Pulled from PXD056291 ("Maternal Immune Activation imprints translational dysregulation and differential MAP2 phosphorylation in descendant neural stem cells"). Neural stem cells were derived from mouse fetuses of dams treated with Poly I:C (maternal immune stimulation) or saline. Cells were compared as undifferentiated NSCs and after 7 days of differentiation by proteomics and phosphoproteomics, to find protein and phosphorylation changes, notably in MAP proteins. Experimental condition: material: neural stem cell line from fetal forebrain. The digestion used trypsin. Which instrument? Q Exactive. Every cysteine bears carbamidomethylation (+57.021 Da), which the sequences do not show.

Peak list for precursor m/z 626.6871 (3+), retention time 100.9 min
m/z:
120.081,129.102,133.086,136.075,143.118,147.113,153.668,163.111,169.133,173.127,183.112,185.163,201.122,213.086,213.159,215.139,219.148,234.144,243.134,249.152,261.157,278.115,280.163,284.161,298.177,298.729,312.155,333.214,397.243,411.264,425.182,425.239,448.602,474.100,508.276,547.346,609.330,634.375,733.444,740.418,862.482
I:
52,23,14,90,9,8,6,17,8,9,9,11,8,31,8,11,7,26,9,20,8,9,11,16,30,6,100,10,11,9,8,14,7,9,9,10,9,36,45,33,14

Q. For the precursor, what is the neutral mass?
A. 1877.039 Da, obtained as 3 × (m/z − 1.00728).

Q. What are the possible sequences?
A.
- LTDPSLLYLEVSTLVSK	99%

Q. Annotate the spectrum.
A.
y1-H2O	129.102
immonium Y	136.075
y1	147.113
internal-SL-CO	173.127
internal-SL-H2O	183.112
internal-LV-CO	185.163
internal-SL	201.122
internal-DP	213.086
internal-LV	213.159
b2	215.139
y2	234.144
internal-LE	243.134
internal-PSL-H2O	280.163
internal-PSL	298.177
b3-H2O	312.155
y3	333.214
y5	547.346
b6-H2O	609.330
y6	634.375
y7	733.444
b7	740.418
y8	862.482

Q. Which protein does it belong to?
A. Exocyst complex component 3 (Exoc3, Q6KAR6), residues 678 to 694.

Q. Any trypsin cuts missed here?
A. No missed cleavages.

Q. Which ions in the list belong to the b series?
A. b2 and b7.